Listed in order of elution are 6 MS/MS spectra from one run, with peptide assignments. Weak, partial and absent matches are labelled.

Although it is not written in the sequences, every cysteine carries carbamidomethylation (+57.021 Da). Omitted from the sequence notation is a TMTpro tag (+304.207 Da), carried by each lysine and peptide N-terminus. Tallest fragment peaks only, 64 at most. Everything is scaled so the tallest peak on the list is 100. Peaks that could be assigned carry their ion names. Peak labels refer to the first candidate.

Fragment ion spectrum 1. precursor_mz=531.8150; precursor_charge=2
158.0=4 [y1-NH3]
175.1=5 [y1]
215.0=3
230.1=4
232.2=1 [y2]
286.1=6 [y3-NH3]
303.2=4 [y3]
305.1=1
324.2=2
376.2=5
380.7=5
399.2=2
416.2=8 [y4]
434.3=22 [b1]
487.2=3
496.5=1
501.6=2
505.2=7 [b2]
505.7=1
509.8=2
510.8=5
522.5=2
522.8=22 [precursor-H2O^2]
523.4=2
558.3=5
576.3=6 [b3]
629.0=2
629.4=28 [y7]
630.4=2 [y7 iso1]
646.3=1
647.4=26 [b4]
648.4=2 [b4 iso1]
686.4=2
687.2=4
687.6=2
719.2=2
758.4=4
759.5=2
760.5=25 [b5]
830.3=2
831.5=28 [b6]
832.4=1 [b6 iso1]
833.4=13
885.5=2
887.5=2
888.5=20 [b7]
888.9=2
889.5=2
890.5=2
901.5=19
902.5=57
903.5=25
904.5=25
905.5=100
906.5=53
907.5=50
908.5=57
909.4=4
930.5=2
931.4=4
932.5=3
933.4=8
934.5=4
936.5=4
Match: EAAALAGR
Match probability: 0.99
Competing matches: none in contention
Source protein: Putative transport associated protein (KY5_6823, A0A291QJE6)
Protein's organism: Streptomyces formicae
Residues whose order the peaks leave open: none

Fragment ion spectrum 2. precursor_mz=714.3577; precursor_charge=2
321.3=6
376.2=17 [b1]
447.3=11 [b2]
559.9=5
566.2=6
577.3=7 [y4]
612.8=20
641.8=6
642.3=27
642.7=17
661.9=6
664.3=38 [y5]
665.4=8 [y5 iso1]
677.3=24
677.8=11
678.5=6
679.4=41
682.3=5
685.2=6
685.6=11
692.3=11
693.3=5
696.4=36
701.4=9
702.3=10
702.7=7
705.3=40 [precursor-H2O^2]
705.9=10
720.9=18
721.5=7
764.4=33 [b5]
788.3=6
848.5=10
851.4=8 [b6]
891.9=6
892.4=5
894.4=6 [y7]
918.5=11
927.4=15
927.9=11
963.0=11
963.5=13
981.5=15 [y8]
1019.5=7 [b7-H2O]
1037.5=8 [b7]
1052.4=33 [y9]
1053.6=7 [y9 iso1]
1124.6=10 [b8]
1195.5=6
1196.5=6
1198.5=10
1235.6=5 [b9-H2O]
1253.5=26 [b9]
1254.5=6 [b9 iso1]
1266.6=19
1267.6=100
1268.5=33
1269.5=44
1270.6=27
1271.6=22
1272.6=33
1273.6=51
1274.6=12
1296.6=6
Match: AASTESWSER
Match probability: 0.99
Competing matches: none in contention
Source protein: Transcriptional regulator, GntR family (KY5_5976, A0A291QHN9)
Protein's organism: Streptomyces formicae
Residues whose order the peaks leave open: T4-E5

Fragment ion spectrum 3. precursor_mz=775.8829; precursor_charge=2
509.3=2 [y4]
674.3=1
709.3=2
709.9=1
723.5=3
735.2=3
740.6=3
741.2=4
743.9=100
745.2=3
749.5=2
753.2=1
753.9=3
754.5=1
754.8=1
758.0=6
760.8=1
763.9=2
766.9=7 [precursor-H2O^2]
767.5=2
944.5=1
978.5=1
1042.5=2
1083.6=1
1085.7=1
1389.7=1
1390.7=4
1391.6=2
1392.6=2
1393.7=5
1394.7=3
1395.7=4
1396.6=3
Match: NM[Oxidation]TVFEYNGR
Match probability: 0.60
Competing matches: none in contention

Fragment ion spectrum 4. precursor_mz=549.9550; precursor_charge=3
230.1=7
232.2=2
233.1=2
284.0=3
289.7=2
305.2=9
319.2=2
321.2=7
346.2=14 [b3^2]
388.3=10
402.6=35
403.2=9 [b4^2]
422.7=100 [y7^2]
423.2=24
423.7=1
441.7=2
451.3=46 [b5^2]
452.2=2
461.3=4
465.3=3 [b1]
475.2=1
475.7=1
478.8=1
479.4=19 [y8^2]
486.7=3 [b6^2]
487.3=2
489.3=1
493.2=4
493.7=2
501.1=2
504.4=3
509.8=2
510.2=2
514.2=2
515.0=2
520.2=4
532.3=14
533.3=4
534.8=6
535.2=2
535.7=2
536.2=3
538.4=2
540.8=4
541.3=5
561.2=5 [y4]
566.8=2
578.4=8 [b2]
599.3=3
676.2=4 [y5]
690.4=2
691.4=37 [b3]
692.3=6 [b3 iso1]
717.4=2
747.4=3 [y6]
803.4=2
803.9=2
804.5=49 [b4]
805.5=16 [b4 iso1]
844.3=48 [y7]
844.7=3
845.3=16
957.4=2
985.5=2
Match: CLLLPADPECR
Match probability: 0.99
Competing matches: none in contention
Source protein: PPM-type phosphatase domain-containing protein (KY5_6386, A0A291QIT8)
Protein's organism: Streptomyces formicae
Residues whose order the peaks leave open: P8-R11

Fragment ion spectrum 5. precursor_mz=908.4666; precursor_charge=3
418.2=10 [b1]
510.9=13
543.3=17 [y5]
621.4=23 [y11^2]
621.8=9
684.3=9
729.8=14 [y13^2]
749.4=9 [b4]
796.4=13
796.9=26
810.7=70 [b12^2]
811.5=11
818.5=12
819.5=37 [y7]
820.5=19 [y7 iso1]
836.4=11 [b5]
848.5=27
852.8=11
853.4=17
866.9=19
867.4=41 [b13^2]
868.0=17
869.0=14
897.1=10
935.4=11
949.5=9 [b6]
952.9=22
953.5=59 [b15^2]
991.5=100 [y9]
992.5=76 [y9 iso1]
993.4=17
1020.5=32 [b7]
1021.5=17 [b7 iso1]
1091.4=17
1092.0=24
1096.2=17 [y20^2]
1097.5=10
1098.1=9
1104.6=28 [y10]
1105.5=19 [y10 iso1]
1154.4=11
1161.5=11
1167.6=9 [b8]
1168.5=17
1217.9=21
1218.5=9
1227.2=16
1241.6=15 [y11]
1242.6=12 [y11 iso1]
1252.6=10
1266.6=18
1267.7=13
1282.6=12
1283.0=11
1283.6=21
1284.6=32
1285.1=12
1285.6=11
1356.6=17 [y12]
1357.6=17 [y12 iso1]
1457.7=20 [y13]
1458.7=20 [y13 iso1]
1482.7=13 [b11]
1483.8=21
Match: LDSESLAFVTDHIGDFEASLPR
Match probability: 0.99
Competing matches: none in contention
Source protein: Aminopeptidase N (KY5_2782, A0A291Q7N3)
Protein's organism: Streptomyces formicae
Residues whose order the peaks leave open: S3-E4, G14-D15, F16-E17, A18-R22

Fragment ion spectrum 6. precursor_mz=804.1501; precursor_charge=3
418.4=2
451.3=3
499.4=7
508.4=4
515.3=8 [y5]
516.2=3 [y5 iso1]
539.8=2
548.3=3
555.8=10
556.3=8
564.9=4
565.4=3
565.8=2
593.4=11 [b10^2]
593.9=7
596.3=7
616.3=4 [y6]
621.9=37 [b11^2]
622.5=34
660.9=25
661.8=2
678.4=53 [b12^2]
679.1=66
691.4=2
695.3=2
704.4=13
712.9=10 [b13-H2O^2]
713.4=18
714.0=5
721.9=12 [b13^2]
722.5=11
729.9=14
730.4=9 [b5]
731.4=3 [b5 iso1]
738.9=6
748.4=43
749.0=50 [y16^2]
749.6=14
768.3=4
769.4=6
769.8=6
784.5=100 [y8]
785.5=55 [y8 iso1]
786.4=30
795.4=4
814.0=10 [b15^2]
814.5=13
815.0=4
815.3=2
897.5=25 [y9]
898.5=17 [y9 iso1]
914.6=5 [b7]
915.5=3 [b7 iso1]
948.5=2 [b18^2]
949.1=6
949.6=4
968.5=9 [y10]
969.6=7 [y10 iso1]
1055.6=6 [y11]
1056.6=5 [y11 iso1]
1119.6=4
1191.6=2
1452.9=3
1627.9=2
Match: LLAAGALTLGGLSALPATPATAR
Match probability: 0.90
Competing matches: none in contention
Source protein: Alpha-amylase (KY5_2222, A0A291Q620)
Protein's organism: Streptomyces formicae
Residues whose order the peaks leave open: L1-G5, A6-L7, T8-G10, P16-A17, P19-R23

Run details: Organism of origin: Streptomyces formicae. Sample details: material: whole-cell biomass; medium: SFM agar; time: 5 days growth. The sample was digested using trypsin. Instrument = Orbitrap Eclipse; fragmentation = CID. Fragment tolerance: 0.5 m/z.